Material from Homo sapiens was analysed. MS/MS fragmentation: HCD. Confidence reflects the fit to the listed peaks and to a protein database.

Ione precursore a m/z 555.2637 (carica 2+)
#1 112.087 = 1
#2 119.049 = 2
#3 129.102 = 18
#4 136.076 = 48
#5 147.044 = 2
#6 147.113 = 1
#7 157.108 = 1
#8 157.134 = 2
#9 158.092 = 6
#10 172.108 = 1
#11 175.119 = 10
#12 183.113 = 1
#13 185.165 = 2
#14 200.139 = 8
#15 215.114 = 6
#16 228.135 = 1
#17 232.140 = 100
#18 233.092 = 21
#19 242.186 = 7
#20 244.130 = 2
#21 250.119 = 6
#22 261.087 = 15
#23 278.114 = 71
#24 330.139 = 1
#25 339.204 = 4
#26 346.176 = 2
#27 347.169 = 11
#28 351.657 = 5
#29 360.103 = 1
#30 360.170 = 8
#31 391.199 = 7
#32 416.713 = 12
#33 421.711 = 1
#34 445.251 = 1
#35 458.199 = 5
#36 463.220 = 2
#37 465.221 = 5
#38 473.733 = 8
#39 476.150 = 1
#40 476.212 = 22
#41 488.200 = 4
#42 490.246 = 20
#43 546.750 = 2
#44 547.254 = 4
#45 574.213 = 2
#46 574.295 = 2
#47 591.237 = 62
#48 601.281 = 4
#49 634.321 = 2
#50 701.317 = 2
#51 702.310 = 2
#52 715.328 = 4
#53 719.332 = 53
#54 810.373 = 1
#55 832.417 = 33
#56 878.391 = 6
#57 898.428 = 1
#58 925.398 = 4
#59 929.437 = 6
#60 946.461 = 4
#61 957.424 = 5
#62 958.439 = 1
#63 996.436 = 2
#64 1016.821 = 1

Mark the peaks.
{"175.119": "y1 +R", "232.140": "y2 +G", "347.169": "y3 +D", "476.212": "y4 +E", "591.237": "y5 +D", "719.332": "y6 +K", "360.170": "y6++", "832.417": "y7 +L", "416.713": "y7++", "946.461": "y8 +N", "473.733": "y8++", "278.114": "b2 +YN", "391.199": "b3 +L", "634.321": "b5 +KD", "878.391": "b7 +ED", "157.108": "y1-H2O", "158.092": "y1-NH3", "215.114": "y2-NH3", "330.139": "y3-NH3", "458.199": "y4-H2O", "574.213": "y5-NH3", "701.317": "y6-H2O", "702.310": "y6-NH3", "351.657": "y6-NH3++", "929.437": "y8-NH3", "465.221": "y8-NH3++", "261.087": "b2-NH3", "250.119": "a2", "546.750": "prec-NH3++", "200.139": "int(NL-CO)", "228.135": "int(NL)", "242.186": "int(LK)", "244.130": "int(KD)", "360.103": "int(DED)", "488.200": "int(KDED)", "112.087": "immonium R-NH3", "136.076": "immonium Y"}

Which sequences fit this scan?
YNLKDEDGR, 0.99